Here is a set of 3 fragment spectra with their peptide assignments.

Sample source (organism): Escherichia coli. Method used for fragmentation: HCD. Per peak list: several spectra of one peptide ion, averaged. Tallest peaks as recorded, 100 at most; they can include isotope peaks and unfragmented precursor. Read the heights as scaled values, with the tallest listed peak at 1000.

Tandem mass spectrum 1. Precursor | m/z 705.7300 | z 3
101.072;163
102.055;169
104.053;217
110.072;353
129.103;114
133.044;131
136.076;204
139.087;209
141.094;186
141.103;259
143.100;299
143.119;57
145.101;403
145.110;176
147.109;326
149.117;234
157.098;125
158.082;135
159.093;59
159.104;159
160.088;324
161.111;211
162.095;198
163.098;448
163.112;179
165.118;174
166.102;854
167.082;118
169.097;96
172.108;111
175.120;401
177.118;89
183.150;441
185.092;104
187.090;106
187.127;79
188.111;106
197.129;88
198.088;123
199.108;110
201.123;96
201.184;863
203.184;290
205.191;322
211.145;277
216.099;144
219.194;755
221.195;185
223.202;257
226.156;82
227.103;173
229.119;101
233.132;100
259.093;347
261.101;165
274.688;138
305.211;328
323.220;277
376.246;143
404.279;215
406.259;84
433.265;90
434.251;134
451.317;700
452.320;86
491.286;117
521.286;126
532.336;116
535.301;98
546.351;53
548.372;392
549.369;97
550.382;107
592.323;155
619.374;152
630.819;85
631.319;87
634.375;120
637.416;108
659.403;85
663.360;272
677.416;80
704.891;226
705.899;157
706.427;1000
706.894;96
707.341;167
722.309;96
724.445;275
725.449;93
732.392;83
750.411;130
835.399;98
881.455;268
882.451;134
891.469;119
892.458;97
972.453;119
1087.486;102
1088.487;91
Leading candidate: (+304.21)-TN(+0.98)AALDTANTISSVK(+304.21)
Match confidence: strong
Theoretical neutral mass: 2114.1680 Da
Fragment ions:
305.211 → cleaved tag
406.259 → b1+
451.317 → y1+
452.320 → y1+ M+1
521.286 → b2+
550.382 → y2+
592.323 → b3+
637.416 → y3+
663.360 → b4+
724.445 → y4+
725.449 → y4+ M+1
891.469 → b6+
892.458 → b6+ M+1

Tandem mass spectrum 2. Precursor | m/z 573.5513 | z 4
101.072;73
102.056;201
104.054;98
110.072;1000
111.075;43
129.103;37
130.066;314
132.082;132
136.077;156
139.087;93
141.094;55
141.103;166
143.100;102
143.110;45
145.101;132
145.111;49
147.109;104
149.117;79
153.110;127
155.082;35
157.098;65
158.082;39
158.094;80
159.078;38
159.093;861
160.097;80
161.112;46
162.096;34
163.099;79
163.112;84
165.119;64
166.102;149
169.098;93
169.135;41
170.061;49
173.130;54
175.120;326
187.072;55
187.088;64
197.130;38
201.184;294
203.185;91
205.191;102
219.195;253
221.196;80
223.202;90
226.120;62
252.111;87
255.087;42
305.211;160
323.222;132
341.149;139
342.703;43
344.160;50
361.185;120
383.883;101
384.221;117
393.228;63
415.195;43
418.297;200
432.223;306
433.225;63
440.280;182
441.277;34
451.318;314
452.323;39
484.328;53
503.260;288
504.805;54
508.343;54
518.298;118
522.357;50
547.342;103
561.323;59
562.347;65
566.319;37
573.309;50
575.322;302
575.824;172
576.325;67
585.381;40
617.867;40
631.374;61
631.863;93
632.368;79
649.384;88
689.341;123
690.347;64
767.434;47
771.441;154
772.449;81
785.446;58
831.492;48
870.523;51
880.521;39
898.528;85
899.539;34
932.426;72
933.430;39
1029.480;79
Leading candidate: (+304.21)-LEHTLHNLPAGDWAAGER
Match confidence: very strong
Theoretical neutral mass: 2290.1761 Da
Fragment ions:
102.056 → imm. E
110.072 → imm. H
111.075 → imm. H M+1
141.103 → internal-PA-CO
158.094 → y1-NH3+
159.078 → internal-GE-CO
159.093 → imm. W
160.097 → imm. W M+1
169.098 → internal-PA
175.120 → y1+
187.072 → internal-GE
226.120 → internal-PAG
252.111 → internal-HN
305.211 → cleaved tag
341.149 → internal-PAGD
342.703 → b3++
344.160 → y3-NH3+
361.185 → y3+
383.883 → b7+++
384.221 → b4-H2O++
393.228 → b4++
415.195 → y4-NH3+
418.297 → b1+
432.223 → y4+
433.225 → y4+ M+1
503.260 → y5+
518.298 → b6++
547.342 → b2+
566.319 → b7-H2O++
575.322 → b7++
575.824 → b7++ M+1
576.325 → b7++ M+2
631.863 → b8++
632.368 → b8++ M+1
689.341 → y6+
690.347 → y6+ M+1
767.434 → b4-H2O+
785.446 → b4+
880.521 → b5-H2O+
898.528 → b5+
899.539 → b5+ M+1
932.426 → y9+
933.430 → y9+ M+1
1029.480 → y10+

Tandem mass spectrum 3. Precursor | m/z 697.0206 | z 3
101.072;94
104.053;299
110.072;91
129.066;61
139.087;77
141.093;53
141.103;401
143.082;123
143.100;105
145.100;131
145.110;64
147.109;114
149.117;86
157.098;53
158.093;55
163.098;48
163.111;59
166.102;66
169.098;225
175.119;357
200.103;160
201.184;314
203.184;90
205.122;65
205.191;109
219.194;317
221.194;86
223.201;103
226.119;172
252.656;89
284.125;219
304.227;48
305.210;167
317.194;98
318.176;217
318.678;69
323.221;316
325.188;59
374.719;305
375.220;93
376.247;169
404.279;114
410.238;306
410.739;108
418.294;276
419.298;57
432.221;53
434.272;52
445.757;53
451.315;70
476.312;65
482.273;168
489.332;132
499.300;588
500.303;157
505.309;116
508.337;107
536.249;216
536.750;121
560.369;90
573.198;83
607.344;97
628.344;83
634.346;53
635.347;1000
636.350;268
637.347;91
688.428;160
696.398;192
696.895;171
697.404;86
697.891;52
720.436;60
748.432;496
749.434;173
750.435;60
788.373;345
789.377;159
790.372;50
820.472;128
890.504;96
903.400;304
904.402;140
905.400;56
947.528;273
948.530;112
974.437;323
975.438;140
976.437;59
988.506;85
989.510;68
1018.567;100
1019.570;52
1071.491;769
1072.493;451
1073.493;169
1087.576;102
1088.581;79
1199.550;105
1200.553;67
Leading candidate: (+304.21)-QAMIAAGAPADC(+57.02)EPQVR
Match confidence: very strong
Theoretical neutral mass: 2088.0399 Da
Fragment ions:
101.072 → imm. Q
104.053 → imm. M
129.066 → internal-AG
141.103 → internal-AP-CO
143.082 → internal-AA
158.093 → y1-NH3+
169.098 → internal-AP
175.119 → y1+
200.103 → internal-AAG
226.119 → internal-PQ
284.125 → internal-PAD
305.210 → cleaved tag
325.188 → internal-PQV
476.312 → a2+
482.273 → y4-NH3+
499.300 → y4+
500.303 → y4+ M+1
536.249 → y9++
536.750 → y9++ M+1
573.198 → internal-PADC(+57.02)E
628.344 → y5+
635.347 → b3+
636.350 → b3+ M+1
637.347 → b3+ M+2
720.436 → a4+
748.432 → b4+
749.434 → b4+ M+1
750.435 → b4+ M+2
788.373 → y6+
789.377 → y6+ M+1
790.372 → y6+ M+2
890.504 → b6+
903.400 → y7+
904.402 → y7+ M+1
905.400 → y7+ M+2
947.528 → b7+
948.530 → b7+ M+1
974.437 → y8+
975.438 → y8+ M+1
976.437 → y8+ M+2
1018.567 → b8+
1019.570 → b8+ M+1
1071.491 → y9+
1072.493 → y9+ M+1
1073.493 → y9+ M+2
1199.550 → y11+
1200.553 → y11+ M+1